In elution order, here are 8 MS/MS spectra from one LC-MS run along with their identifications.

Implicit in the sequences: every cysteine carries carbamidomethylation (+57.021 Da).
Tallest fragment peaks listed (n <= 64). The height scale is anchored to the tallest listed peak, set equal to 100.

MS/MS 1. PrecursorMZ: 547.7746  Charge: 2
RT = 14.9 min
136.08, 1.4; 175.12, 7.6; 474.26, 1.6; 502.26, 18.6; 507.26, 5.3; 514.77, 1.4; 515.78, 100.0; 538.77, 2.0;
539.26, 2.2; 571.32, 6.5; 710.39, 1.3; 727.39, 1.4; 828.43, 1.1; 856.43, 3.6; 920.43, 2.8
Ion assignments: 136.08 Imm-Y, 175.12 y1, 474.26 y4, 515.78 precursor-64(2+), 538.77 precursor-18(2+), 539.26 precursor-17(2+), 571.32 y5, 710.39 y6-17, 727.39 b7-64, 856.43 b8-64, 920.43 b8
Likeliest peptide: M[+15.9949]GYRPAVER, probability 90%
Precursor error: +0.7 ppm; Observed mass: 1093.535 Da; Order not shown by the fragments: M1-R4, A6-E8

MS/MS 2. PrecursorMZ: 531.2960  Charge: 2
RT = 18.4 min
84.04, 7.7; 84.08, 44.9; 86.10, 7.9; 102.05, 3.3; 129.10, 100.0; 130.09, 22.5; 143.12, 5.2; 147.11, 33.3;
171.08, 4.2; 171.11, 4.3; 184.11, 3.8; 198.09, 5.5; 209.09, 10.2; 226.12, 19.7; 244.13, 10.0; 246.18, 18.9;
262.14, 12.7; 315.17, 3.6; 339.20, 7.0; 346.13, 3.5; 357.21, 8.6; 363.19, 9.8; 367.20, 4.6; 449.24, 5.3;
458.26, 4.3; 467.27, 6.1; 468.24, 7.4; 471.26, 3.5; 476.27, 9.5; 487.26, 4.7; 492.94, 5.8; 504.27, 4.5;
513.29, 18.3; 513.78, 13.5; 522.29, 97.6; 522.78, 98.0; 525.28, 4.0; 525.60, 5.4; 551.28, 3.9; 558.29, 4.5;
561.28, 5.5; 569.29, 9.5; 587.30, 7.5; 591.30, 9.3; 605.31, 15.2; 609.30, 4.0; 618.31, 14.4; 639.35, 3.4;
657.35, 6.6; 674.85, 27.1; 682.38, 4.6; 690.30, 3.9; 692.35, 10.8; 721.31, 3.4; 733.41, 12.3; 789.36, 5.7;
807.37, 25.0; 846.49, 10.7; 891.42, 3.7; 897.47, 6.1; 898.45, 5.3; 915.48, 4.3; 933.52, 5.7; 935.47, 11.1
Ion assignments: 84.04 Imm-E-18, 84.08 Imm-K-17, 86.10 Imm-L/I, 102.05 Imm-E, 129.10 y1-18, 130.09 y1-17, 147.11 y1, 198.09 b2-18, 244.13 y2-18, 262.14 y2, 363.19 y3, 367.20 y6(2+), 449.24 b8-18(2+), 467.27 y8(2+), 476.27 y4, 522.29 precursor-18(2+), 522.78 precursor-17(2+), 569.29 b5-17, 587.30 y5-18, 605.31 y5, 682.38 b6-17, 733.41 y6, 846.49 y7, 897.47 b8-18, 898.45 b8-17, 915.48 b8, 933.52 y8
Likeliest peptide: QSLKELTDK, probability 99%
Precursor error: +0.9 ppm; Observed mass: 1060.577 Da; Order not shown by the fragments: none
Looks chimeric with: DKLNSVKDTSEEVK (3+, m/z 531.28): 246.18 y2, 357.21 b3, 471.26 b4, 558.29 b5, 591.30 y5, 657.35 b6, 692.35 y6, 807.37 y7, 935.47 y8

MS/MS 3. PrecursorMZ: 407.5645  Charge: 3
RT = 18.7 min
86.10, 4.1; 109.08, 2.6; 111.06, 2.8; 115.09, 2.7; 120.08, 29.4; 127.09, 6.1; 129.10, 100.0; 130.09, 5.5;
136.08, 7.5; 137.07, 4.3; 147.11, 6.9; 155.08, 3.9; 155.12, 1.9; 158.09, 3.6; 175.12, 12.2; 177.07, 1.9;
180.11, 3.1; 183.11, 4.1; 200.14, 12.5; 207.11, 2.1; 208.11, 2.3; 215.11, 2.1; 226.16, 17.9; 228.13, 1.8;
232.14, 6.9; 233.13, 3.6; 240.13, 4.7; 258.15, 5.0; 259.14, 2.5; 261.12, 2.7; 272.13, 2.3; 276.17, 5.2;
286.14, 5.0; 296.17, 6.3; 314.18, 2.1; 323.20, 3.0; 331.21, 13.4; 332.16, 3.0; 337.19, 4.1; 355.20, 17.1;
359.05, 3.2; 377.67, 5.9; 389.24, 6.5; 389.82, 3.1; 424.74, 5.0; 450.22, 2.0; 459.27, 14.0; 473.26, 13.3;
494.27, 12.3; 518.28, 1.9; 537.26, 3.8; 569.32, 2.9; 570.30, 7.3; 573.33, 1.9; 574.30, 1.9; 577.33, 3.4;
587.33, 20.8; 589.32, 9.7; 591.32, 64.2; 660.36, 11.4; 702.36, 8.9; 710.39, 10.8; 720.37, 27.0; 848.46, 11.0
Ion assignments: 120.08 Imm-F, 136.08 Imm-Y, 158.09 y1-17, 175.12 y1, 215.11 y2-17, 226.16 KP internal, 232.14 y2, 233.13 PY-28 internal, 240.13 KE-18 internal, 258.15 KE internal, 259.14 b2-17, 261.12 PY internal, 296.17 y5(2+), 314.18 y3-17, 331.21 y3, 337.19 PKE-18 internal, 355.20 PKE internal, 424.74 y7(2+), 473.26 y8(2+), 494.27 y4, 574.30 y5-17, 591.32 y5, 702.36 y6-18, 720.37 y6, 848.46 y7
Likeliest peptide: FKPKEPYVGR, probability 98%
Precursor error: +0.3 ppm; Observed mass: 1219.672 Da; Order not shown by the fragments: F1-K2

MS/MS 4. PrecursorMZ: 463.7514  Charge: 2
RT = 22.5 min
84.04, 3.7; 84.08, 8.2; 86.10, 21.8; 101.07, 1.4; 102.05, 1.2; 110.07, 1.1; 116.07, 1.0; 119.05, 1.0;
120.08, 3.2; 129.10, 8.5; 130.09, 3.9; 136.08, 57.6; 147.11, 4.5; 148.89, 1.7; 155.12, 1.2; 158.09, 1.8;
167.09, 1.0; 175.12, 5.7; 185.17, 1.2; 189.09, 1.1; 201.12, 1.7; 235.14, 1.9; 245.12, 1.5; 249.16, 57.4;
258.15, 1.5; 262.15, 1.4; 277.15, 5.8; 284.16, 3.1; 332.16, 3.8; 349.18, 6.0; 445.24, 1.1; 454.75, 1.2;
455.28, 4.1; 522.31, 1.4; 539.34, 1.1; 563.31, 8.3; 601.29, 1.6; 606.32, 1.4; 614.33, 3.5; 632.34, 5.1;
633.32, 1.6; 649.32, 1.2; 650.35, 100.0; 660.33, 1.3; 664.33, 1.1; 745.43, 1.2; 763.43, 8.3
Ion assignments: 86.10 Imm-L/I, 136.08 Imm-Y, 158.09 y1-17, 175.12 y1, 189.09 ST internal, 201.12 IS internal, 245.12 y2-17, 249.16 a2, 262.15 y2, 277.15 b2, 332.16 y3-17, 349.18 y3, 445.24 y4-17, 454.75 precursor-18(2+), 563.31 y5, 632.34 y6-18, 633.32 y6-17, 650.35 y6, 745.43 y7-18, 763.43 y7
Likeliest peptide: YISTLSSR, probability 99%
Precursor error: +1.5 ppm; Observed mass: 925.488 Da; Order not shown by the fragments: T4-L5

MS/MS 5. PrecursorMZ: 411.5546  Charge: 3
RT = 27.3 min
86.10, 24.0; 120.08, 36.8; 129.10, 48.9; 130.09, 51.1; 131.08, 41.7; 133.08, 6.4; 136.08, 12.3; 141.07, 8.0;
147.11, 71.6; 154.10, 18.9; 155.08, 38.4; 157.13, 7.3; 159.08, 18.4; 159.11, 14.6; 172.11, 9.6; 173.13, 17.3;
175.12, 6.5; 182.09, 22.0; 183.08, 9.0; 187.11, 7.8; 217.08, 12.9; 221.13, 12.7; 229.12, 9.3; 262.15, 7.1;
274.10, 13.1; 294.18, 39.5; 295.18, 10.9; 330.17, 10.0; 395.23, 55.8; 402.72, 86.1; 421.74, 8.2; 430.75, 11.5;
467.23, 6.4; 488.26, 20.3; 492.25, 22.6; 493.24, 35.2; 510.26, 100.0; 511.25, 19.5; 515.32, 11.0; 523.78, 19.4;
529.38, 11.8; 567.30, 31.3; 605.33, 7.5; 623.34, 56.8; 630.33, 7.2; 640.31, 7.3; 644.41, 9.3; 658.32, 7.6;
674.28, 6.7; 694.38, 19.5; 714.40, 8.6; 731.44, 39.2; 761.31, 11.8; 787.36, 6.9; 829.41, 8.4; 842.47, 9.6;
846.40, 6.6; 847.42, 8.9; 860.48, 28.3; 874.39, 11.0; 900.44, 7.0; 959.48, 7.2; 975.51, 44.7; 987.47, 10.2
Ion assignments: 86.10 Imm-L/I, 129.10 y1-18, 130.09 y1-17, 147.11 y1, 159.11 a2, 187.11 b2, 274.10 SAD internal, 421.74 y7-18(2+), 430.75 y7(2+), 488.26 y8(2+), 523.78 y9(2+), 529.38 y4, 567.30 y10(2+), 644.41 y5, 731.44 y6, 842.47 y7-18, 860.48 y7, 975.51 y8
Likeliest peptide: VSADESDRLLK, probability 99%
Precursor error: +0.9 ppm; Observed mass: 1231.642 Da; Order not shown by the fragments: R8-L10
Looks chimeric with: QALDTFK (2+, m/z 411.72): 294.18 y2, 395.23 y3, 510.26 y4, 623.34 y5, 694.38 y6

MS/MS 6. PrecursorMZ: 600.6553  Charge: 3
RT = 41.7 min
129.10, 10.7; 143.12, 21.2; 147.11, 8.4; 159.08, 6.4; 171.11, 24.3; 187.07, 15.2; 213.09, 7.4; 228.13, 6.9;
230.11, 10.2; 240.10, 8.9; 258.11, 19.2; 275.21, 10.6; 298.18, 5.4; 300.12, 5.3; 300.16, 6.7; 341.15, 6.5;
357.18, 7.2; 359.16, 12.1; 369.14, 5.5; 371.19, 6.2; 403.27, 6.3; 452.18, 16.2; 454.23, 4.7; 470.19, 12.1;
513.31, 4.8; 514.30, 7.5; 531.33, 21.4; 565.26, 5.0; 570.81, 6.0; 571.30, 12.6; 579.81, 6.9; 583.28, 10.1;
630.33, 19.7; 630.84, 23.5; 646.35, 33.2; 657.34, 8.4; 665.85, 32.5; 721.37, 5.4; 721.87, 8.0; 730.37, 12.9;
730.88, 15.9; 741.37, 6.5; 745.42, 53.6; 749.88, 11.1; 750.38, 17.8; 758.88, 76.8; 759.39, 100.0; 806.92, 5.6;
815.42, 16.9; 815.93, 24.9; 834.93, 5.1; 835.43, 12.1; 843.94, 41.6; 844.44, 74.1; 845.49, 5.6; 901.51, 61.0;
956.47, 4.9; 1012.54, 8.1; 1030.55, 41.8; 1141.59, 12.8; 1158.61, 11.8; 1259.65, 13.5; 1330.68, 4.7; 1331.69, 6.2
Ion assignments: 129.10 y1-18, 143.12 a2, 147.11 y1, 159.08 GE-28 internal, 171.11 b2, 187.07 GE internal, 228.13 GLG internal, 230.11 TQ internal, 240.10 QE-18 internal, 258.11 QE internal, 275.21 y2, 300.16 LGE internal, 341.15 TQE-18 internal, 357.18 GLGE internal, 359.16 TQE internal, 371.19 LGEA internal, 403.27 y3, 513.31 y4-18, 514.30 y4-17, 531.33 y4, 570.81 y10-18(2+), 571.30 y10-17(2+), 579.81 y10(2+), 630.33 y11(2+), 630.84 y11(2+)+i, 646.35 y5, 657.34 y12-17(2+), 665.85 y12(2+), 721.37 y13-18(2+), 721.87 y13-17(2+), 730.37 y13(2+), 730.88 y13(2+)+i, 745.42 y6, 749.88 y14-18(2+), 750.38 y14-17(2+), 758.88 y14(2+), 759.39 y14(2+)+i, 815.42 y15(2+), 815.93 y15(2+)+i, 834.93 y16-18(2+), 835.43 y16-17(2+), 843.94 y16(2+), 844.44 y16(2+)+i, 901.51 y8, 956.47 b10, 1012.54 y9-18, 1030.55 y9, 1141.59 y10-17, 1158.61 y10, 1259.65 y11, 1330.68 y12, 1331.69 y12+i
Likeliest peptide: LGLGEATQEGVVDQQKK, probability 99%
Precursor error: +0.9 ppm; Observed mass: 1798.944 Da; Order not shown by the fragments: none

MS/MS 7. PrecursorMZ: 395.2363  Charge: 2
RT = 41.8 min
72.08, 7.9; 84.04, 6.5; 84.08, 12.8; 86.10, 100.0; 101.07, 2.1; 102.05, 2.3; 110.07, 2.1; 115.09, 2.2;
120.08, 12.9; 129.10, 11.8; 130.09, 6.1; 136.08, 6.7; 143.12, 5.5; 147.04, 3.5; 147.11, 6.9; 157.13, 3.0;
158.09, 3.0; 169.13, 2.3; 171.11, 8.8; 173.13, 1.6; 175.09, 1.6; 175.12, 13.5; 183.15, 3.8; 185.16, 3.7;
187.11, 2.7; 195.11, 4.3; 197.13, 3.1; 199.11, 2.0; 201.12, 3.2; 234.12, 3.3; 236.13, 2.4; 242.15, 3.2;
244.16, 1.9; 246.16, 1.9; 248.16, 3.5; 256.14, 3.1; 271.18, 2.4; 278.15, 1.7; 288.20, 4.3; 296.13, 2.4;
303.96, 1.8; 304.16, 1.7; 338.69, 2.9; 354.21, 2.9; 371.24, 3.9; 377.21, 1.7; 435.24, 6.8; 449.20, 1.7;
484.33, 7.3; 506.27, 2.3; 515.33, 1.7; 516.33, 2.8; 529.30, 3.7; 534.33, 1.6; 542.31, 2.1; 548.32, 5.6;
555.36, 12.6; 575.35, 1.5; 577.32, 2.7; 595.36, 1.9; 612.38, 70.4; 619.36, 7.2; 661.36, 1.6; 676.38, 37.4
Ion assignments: 86.10 Imm-L/I, 143.12 a2, 158.09 y1-17, 171.11 b2, 175.12 y1, 242.15 b3, 271.18 y2-17, 288.20 y2, 371.24 y3-64, 435.24 y3, 484.33 y4-64, 548.32 y4, 555.36 y5-64, 612.38 y6-64, 619.36 y5, 676.38 y6
Likeliest peptide: IGALM[+15.9949]LR, probability 99%
Precursor error: +0.3 ppm; Observed mass: 788.458 Da; Order not shown by the fragments: none

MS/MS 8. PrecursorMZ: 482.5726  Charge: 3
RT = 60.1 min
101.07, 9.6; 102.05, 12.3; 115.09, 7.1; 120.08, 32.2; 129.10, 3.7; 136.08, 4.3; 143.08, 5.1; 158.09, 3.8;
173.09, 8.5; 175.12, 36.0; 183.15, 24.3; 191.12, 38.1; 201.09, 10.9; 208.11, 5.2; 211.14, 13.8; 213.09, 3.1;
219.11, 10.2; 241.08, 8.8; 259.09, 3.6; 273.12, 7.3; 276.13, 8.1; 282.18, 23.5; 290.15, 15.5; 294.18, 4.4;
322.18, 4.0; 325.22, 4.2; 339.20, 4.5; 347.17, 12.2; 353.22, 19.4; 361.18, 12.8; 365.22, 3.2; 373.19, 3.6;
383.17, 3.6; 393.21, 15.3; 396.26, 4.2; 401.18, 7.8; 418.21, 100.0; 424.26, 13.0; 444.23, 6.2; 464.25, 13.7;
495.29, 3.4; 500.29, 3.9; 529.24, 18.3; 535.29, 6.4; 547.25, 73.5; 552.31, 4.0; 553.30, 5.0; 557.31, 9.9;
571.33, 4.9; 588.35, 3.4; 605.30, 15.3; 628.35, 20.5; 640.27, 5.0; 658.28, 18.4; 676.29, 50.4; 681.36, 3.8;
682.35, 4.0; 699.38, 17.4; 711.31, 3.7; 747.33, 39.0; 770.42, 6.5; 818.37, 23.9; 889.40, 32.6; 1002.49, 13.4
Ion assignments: 101.07 Imm-Q, 102.05 Imm-E, 115.09 AA-28 internal, 120.08 Imm-F, 143.08 AA internal, 158.09 y1-17, 173.09 AE-28 internal, 175.12 y1, 183.15 PL-28 internal, 191.12 a2, 201.09 AE internal, 211.14 PL internal, 219.11 b2, 241.08 EE-18 internal, 259.09 EE internal, 273.12 y2-17, 276.13 FQ internal, 282.18 PLA internal, 290.15 y2, 339.20 QPL internal, 347.17 b3, 353.22 PLAA internal, 361.18 y3, 373.19 FQP internal, 401.18 y4-17, 418.21 y4, 424.26 PLAAA internal, 444.23 b4, 529.24 y5-18, 547.25 y5, 553.30 PLAAAE internal, 557.31 b5, 605.30 y12-18(2+), 628.35 b6, 658.28 y6-18, 676.29 y6, 682.35 b7-17, 699.38 b7, 747.33 y7, 770.42 b8, 818.37 y8, 889.40 y9, 1002.49 y10
Likeliest peptide: AFQPLAAAEEGADR, probability 99%
Precursor error: +0.9 ppm; Observed mass: 1444.696 Da; Order not shown by the fragments: A1-F2

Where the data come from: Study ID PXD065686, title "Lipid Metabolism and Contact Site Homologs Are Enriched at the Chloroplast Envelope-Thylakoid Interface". The sample was obtained from Lathyrus oleraceus. Recorded for this sample: material: chloroplast membrane fraction; extract: sucrose gradient membrane fraction, in-gel tryptic digest. Cleavage enzyme: trypsin. Note that the instrument was Orbitrap Eclipse.